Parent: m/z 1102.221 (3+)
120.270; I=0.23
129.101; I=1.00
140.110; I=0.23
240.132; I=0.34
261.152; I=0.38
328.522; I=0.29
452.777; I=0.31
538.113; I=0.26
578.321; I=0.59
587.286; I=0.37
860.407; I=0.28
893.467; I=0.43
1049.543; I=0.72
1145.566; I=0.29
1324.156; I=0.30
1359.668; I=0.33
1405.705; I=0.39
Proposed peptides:
1) LSEKEAEAASLAEDAQQKADAVGVTVDGLFNK - 0.60
Observed mass: 3303.641 Da
Identified fragments: 261.152 (y2); 578.321 (y5); 893.467 (y8); 1049.543 (y10); 1405.705 (y14); 1324.156 (y26 2+); 1359.668 (y27 2+); 587.286 (b5); 129.101 (y1-H2O)

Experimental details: Species: Arabidopsis thaliana. Digestion protease: trypsin. Data were collected with HCD fragmentation on Orbitrap Exploris 480.